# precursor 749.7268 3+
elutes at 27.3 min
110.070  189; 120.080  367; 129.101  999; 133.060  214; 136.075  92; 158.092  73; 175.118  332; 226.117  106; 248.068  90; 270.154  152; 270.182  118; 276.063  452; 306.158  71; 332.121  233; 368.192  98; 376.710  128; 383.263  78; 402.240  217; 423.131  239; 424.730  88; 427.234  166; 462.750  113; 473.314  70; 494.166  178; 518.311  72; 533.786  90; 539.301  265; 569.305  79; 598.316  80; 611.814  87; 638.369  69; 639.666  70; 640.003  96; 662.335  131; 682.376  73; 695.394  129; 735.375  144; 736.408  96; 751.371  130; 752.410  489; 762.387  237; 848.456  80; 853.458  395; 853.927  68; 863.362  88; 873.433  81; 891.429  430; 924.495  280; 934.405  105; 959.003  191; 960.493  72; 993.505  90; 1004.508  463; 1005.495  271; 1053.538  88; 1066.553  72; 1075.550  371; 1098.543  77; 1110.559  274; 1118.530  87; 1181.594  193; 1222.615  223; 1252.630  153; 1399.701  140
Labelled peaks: {"175.118": "y1 +R", "402.240": "y4 +GAV", "539.301": "y5 +H", "270.154": "y5^2", "638.369": "y6 +V", "695.394": "y7 +G", "752.410": "y8 +G", "376.710": "y8^2", "853.458": "y9 +T", "427.234": "y9^2", "924.495": "y10 +A", "462.750": "y10^2", "1053.538": "y11 +E", "1110.559": "y12 +G", "1181.594": "y13 +A", "1252.630": "y14 +A", "1399.701": "y15 +F", "853.927": "y18^2 +GHL", "959.003": "y20^2 +PI", "639.666": "y20^3", "598.316": "b6", "735.375": "b7 +H", "368.192": "b7^2", "848.456": "b8 +L", "424.730": "b8^2", "1066.553": "b10 +FA", "533.786": "b10^2", "569.305": "b11^2 +A", "662.335": "b13^2 +GE", "158.092": "y1-NH3", "110.070": "imm. H", "120.080": "imm. F", "640.003": "y20^3 M+1"}
Leading candidate: SDKPIGHLFAAGEATGGVHGAVR, probability 99%
Calculated mass: 2246.1556 Da | Explained intensity: 48% | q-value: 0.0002
Likely also present: DC(+57.02)FALEC(+57.02)EAVKR (2+), giving b2 276.063, b3 423.131, y4 473.314, b4 494.166, y6 762.387, y7 891.429, y8 1004.508, y9 1075.550, y10 1222.615

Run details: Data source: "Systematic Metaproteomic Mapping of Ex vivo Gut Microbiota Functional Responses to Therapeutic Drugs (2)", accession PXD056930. The sample: organism: human gut metagenome; material: feces (ex vivo cultured gut microbiota). Protein digestion was performed with trypsin. The fragmentation method was HCD, and the measurements were made on Orbitrap Exploris 480.